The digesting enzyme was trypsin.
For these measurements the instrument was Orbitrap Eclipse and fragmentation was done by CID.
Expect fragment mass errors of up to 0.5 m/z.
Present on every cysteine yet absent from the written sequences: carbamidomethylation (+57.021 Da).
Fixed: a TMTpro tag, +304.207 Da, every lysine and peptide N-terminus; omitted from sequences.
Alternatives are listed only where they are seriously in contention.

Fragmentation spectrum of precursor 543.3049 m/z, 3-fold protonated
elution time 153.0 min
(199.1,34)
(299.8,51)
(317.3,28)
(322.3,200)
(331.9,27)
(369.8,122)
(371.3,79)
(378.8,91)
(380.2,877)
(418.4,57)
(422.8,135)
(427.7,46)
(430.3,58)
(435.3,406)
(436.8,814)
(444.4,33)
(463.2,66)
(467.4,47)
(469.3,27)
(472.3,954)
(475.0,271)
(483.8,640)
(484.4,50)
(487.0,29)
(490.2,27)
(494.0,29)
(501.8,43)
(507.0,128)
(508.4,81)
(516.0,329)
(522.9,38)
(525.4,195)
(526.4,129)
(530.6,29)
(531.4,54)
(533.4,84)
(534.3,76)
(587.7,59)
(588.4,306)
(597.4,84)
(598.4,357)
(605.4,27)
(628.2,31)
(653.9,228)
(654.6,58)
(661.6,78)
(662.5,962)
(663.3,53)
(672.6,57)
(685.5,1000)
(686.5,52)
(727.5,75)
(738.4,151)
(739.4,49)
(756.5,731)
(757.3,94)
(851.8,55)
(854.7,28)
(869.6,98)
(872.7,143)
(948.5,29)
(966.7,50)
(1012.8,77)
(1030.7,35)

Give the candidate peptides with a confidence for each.
LDEPLASYIFR
Estimated probability: 99%

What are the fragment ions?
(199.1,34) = unassigned
(299.8,51) = y4^2+
(317.3,28) = unassigned
(322.3,200) = y2
(331.9,27) = unassigned
(369.8,122) = y6-H2O^2+
(371.3,79) = unassigned
(378.8,91) = y6^2+
(380.2,877) = unassigned
(418.4,57) = unassigned
(422.8,135) = unassigned
(427.7,46) = unassigned
(430.3,58) = unassigned
(435.3,406) = y3
(436.8,814) = b5^2+
(444.4,33) = unassigned
(463.2,66) = unassigned
(467.4,47) = unassigned
(469.3,27) = unassigned
(472.3,954) = b6^2+
(475.0,271) = y8-H2O^2+
(483.8,640) = y8^2+
(484.4,50) = unassigned
(487.0,29) = unassigned
(490.2,27) = unassigned
(494.0,29) = unassigned
(501.8,43) = unassigned
(507.0,128) = b7-H2O^2+
(508.4,81) = unassigned
(516.0,329) = b7^2+
(522.9,38) = unassigned
(525.4,195) = unassigned
(526.4,129) = unassigned
(530.6,29) = unassigned
(531.4,54) = unassigned
(533.4,84) = b2
(534.3,76) = unassigned
(587.7,59) = unassigned
(588.4,306) = b8-H2O^2+
(597.4,84) = unassigned
(598.4,357) = y4
(605.4,27) = unassigned
(628.2,31) = unassigned
(653.9,228) = b9^2+
(654.6,58) = unassigned
(661.6,78) = unassigned
(662.5,962) = b3
(663.3,53) = b3 M+1
(672.6,57) = unassigned
(685.5,1000) = y5
(686.5,52) = y5 M+1
(727.5,75) = b10^2+
(738.4,151) = unassigned
(739.4,49) = unassigned
(756.5,731) = y6
(757.3,94) = unassigned
(851.8,55) = unassigned
(854.7,28) = unassigned
(869.6,98) = y7
(872.7,143) = b5
(948.5,29) = unassigned
(966.7,50) = y8
(1012.8,77) = unassigned
(1030.7,35) = b7

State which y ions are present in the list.
y2, y3, y4, y5, y6, y7 and y8.

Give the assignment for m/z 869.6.
What appears at m/z 869.6 is y7, namely the last 7 residues (LASYIFR), charge 1+.

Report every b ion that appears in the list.
b2, b3, b5, b6, b7, b9 and b10.

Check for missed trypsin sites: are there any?
Count: 0.